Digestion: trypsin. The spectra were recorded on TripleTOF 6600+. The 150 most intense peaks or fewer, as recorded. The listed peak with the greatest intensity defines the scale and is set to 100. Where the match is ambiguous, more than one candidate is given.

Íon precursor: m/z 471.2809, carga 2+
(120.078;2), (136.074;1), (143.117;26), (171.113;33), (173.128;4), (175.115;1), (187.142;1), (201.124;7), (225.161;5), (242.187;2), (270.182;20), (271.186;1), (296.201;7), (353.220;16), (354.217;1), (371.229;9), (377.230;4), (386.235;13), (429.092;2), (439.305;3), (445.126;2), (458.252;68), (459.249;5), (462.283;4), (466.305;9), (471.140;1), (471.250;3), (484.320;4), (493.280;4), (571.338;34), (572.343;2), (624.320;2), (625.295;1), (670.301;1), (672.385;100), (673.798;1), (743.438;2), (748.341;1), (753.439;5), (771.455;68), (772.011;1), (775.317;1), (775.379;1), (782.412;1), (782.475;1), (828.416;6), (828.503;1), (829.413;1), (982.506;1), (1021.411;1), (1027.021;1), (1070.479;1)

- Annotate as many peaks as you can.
  y3+ +PWR 458.252; y4+ +I 571.338; y5+ +T 672.385; y6+ +V 771.455; y6++ 386.235; b2+ +GI 171.113; b3+ +V 270.182; b4+ +T 371.229; b5+ +I 484.320; y6-H2O+ 753.439; y6-H2O++ 377.230; b4-H2O+ 353.220; b5-H2O+ 466.305; a2+ 143.117; a3+ 242.187; parent-H2O++ 462.283; int. VT-CO 173.128; int. VT 201.124; b3+ isotope 271.186; y4+ isotope 572.343

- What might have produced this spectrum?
  GIVTIPWR (99%)

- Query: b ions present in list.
  b2, b3, b4 and b5.

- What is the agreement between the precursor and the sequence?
  The calculated m/z comes out at 471.2820, for an error of -2.3 ppm.

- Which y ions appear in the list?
  y3, y4, y5 and y6.